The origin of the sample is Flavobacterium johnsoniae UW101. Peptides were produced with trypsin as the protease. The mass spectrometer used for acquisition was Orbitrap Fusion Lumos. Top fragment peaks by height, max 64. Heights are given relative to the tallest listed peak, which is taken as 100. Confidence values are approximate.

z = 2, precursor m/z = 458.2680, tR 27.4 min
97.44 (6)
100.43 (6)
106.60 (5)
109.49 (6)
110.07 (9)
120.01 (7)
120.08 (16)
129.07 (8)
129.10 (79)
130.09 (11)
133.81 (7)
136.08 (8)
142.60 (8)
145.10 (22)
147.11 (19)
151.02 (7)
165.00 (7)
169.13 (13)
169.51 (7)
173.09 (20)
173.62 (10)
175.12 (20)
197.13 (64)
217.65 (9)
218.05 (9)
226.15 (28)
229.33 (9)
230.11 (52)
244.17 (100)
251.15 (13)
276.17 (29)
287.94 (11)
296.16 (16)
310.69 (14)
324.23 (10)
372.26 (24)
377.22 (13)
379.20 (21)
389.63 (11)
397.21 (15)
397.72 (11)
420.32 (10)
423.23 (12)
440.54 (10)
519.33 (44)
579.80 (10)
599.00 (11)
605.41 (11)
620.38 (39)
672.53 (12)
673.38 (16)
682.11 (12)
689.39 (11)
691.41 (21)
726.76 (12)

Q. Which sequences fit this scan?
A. [Gln->pyro-Glu]-QIATFKPK
Chance of being right: 0.99
Not ruled out: n/a

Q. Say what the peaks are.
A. y1 147.11, y2 244.17, y3 372.26, y4 519.33, y5 620.38, y5++ 310.69, y6 691.41, b3 296.16, b4 397.21, y1-H2O 129.10, y1-NH3 130.09, y2-H2O 226.15, b4-H2O 379.20, a2 197.13, AT-CO internal 145.10, AT internal 173.09, FK internal 276.17, TFK internal 377.22, imm. F 120.08

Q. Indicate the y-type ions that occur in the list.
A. y1, y2, y3, y4, y5 and y6.

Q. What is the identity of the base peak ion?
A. The m/z 244.17 peak is y2, meaning the last 2 residues (PK), charge 1+.

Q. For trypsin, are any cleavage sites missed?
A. No missed sites.

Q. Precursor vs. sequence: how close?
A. Theory gives m/z 458.2686; the error is then -1.2 ppm.